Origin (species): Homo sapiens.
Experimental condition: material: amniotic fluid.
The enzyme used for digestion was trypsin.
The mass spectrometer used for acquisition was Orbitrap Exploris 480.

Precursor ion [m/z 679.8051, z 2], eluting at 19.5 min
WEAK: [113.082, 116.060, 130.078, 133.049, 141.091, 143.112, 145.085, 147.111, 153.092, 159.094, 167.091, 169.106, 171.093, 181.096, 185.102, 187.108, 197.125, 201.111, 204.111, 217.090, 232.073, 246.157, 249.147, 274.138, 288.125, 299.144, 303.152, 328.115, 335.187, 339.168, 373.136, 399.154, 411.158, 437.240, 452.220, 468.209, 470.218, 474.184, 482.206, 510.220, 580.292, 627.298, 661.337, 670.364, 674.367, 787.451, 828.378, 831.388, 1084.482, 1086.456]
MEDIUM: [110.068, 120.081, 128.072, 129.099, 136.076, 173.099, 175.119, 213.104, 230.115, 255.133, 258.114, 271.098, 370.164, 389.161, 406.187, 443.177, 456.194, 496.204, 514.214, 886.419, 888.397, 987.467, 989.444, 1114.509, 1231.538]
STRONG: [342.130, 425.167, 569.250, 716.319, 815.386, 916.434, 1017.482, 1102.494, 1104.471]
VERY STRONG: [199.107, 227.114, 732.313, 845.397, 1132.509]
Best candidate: [+26.0157]-AEDTAIYYC[+57.0215]AR
Confidence in the match: 90%
PTMs: an acetaldehyde adduct on the N-terminus and carbamidomethylation on C9; Calculated monoisotopic mass: 1357.5973 Da; Mass error: -1.2 ppm; Matched intensity: 49%; Cleavages seen: 9 of 10; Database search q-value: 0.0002; Observed mass: 1357.596 Da
Annotation: 136.076 Imm-Y | 175.119 y1 | 199.107 a2 | 232.073 internal C[+57.0215]A | 246.157 y2 | 342.130 b3 | 389.161 y3-NH3 | 406.187 y3 | 425.167 b4-H2O | 443.177 b4 | 496.204 b5-H2O | 514.214 b5 | 569.250 y4 | 627.298 b6 | 732.313 y5 | 828.378 y6-NH3 | 845.397 y6 | 916.434 y7 | 1017.482 y8 | 1132.509 y9